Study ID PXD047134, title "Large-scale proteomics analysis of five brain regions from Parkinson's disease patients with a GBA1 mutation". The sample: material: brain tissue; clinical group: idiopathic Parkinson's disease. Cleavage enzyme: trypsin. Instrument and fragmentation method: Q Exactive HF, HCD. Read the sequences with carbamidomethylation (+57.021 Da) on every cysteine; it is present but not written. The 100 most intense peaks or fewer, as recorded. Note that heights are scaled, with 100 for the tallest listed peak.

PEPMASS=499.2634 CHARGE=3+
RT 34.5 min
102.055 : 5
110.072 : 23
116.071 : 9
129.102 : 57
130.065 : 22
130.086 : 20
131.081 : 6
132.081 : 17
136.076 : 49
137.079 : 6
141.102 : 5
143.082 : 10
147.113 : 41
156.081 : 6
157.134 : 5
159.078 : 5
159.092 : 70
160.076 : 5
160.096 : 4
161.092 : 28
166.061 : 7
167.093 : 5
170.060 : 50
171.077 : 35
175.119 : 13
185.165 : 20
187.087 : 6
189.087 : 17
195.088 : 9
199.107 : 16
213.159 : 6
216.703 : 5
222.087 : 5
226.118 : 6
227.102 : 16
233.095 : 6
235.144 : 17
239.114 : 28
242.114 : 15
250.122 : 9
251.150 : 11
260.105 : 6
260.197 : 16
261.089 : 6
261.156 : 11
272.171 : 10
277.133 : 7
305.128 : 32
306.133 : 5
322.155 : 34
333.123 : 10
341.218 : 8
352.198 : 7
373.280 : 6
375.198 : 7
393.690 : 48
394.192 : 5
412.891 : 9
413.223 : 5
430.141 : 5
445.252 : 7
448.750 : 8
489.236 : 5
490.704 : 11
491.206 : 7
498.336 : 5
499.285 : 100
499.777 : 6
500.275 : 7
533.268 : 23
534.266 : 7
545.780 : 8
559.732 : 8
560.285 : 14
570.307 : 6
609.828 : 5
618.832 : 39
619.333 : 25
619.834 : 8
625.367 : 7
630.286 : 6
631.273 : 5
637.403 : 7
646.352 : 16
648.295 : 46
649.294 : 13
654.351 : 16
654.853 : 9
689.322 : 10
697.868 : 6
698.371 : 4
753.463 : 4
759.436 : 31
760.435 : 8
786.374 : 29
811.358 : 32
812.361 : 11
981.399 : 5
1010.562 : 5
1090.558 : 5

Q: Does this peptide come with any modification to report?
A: Modifications to report: none.

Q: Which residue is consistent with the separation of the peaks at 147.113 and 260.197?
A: A difference of 113.084 is observed; it matches leucine or isoleucine (L/I), residue mass 113.084.

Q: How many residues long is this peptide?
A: A total of 13 residues.

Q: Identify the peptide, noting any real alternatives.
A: TSAPEEQKHDLLK (99%)

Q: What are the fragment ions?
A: 129.102 -> y1-H2O, 147.113 -> y1, 618.832 -> y10^2, 171.077 -> b2-H2O, 161.092 -> a2, 619.333 -> y10^2+i, 110.072 -> immonium H, 130.086 -> y1-NH3, 189.087 -> b2, 260.197 -> y2, 654.351 -> y11^2, 242.114 -> b3-H2O, 412.891 -> y10^3, 654.853 -> y11^2+i, 619.834 -> y10^2+2i, 625.367 -> y5, 373.280 -> y3, 570.307 -> y9^2, 697.868 -> y12^2, 609.828 -> y10-H2O^2, 102.055 -> immonium E, 413.223 -> y10^3+i, 1010.562 -> y8, 698.371 -> y12^2+i, 753.463 -> y6